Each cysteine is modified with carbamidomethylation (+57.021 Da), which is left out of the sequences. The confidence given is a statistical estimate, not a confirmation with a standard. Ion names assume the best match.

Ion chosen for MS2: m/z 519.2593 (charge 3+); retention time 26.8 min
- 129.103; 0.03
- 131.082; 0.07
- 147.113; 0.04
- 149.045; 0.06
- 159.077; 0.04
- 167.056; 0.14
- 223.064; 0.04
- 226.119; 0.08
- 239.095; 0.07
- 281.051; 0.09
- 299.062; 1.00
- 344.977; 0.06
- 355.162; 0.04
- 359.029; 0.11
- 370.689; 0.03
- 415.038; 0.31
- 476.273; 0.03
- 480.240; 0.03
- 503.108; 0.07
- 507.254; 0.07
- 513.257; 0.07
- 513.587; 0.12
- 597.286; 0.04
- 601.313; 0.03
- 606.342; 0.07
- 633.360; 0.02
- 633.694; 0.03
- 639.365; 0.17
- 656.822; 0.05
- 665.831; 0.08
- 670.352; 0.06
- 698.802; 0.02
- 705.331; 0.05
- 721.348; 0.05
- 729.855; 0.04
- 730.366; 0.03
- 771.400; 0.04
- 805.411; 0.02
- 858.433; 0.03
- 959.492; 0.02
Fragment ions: 147.113 (y1), 476.273 (y4), 670.352 (y6), 771.400 (y7), 858.433 (y8), 959.492 (y9), 480.240 (y9^2), 601.313 (y11^2), 665.831 (y12^2), 729.855 (y13^2), 226.119 (b2), 355.162 (b3), 597.286 (b5), 705.331 (b13^2), 129.103 (y1-H2O), 656.822 (y12-H2O^2), 721.348 (y13-NH3^2), 513.257 (parent-H2O^3), 513.587 (parent-NH3^3)
Candidate: PQELETSTGHSLEK
How sure: 0.99
Modifications: none
Molecular formula: C65H106N18O26
Calculated mass: 1554.7526 Da
Mass error: +2.3 ppm
Bond coverage: 9 of 13
Protein: Leucine-rich repeat flightless-interacting protein 1 (LRRFIP1, Q32MZ4)
Organism: Homo sapiens
Residues the ladder does not order: L4-E5, G9-H10, S11-E13

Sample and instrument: Material from Homo sapiens was analysed. Note that fragmentation was by HCD.